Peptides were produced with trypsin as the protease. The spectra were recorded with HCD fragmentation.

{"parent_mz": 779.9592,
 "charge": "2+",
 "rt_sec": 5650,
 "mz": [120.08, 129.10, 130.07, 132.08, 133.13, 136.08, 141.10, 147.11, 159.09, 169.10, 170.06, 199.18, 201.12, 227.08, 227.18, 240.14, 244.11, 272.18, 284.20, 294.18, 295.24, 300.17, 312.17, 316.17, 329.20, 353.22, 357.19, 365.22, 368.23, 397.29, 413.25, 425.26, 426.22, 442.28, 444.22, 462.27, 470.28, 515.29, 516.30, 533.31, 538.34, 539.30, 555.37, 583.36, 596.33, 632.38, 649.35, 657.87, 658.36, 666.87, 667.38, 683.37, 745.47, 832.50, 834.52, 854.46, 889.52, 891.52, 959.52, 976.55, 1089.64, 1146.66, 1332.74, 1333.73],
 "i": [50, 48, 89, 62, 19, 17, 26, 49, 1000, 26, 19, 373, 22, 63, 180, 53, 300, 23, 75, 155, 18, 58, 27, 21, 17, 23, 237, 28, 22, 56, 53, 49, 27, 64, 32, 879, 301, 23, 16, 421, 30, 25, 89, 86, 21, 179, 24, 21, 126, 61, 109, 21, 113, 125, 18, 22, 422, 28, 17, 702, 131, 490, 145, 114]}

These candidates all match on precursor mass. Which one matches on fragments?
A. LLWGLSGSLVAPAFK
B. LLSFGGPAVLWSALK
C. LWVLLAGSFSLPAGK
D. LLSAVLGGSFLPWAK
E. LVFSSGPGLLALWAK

A; LLWGLSGSLVAPAFK.

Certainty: almost certain, 99%
Matched peaks: 147.11 y1 +K; 294.18 y2 +F; 365.22 y3 +A; 462.27 y4 +P; 533.31 y5 +A; 632.38 y6 +V; 745.47 y7 +L; 832.50 y8 +S; 889.52 y9 +G; 976.55 y10 +S; 1089.64 y11 +L; 1146.66 y12 +G; 1332.74 y13 +W; 666.87 y13++; 227.18 b2 +LL; 413.25 b3 +W; 470.28 b4 +G; 583.36 b5 +L; 129.10 y1-H2O; 959.52 y10-NH3; 657.87 y13-H2O++; 658.36 y13-NH3++; 199.18 a2; 442.28 a4; 555.37 a5; 141.10 internal AP-CO; 169.10 internal AP; 201.12 internal LS; 240.14 internal APA; 244.11 internal WG; 272.18 internal LW-CO; 284.20 internal LVA; 300.17 internal LW; 316.17 internal PAF; 357.19 internal LWG; 120.08 immonium F; 159.09 immonium W